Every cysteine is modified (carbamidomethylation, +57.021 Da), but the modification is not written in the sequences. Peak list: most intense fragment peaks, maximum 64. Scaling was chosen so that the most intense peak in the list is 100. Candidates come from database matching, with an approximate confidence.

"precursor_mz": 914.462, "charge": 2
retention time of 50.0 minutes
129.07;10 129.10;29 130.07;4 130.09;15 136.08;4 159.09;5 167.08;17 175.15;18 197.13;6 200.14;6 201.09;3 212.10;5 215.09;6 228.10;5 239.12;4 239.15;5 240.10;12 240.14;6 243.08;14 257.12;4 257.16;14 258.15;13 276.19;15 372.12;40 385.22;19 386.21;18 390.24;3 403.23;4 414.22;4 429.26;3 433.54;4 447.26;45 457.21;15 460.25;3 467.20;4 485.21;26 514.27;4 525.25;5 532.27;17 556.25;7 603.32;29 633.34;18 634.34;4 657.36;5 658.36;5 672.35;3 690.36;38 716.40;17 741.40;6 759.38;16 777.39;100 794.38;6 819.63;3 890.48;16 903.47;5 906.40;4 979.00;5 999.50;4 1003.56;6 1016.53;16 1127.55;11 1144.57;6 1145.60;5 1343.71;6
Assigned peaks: y3 +QQK = 403.23, y4 +E = 532.27, y5 +A = 603.32, y6 +L = 716.40, y8 +NW = 1016.53, y9 +Q = 1144.57, y11 +AK = 1343.71, y11++ = 672.35, b2 +[Gln->pyro-Glu]-QM = 243.08, b3 +E = 372.12, b4 +I = 485.21, b5 +A = 556.25, y1-H2O = 129.10, y1-NH3 = 130.09, y2-H2O = 257.16, y2-NH3 = 258.15, y3-H2O = 385.22, y3-NH3 = 386.21, y4-H2O = 514.27, y8-NH3 = 999.50, y9-NH3 = 1127.55, b4-H2O = 467.20, b7-H2O = 794.38, a2 = 215.09, a4 = 457.21, NWL internal = 414.22, Imm-W = 159.09
Putative peptide: [Gln->pyro-Glu]-QMEIAKQNWLAEQQK
Probability correct: 99%
Mods: cyclisation to pyroglutamate on the N-terminus | Formula: C80H126N22O25S | Intensity explained: 45% | Bonds covered: 10 of 14 | Protein match: Guanylate-binding protein 5 (GBP5, Q96PP8) | Species: Homo sapiens

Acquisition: The sample analysed here came from Homo sapiens. The digestion used trypsin. MS/MS fragmentation: HCD.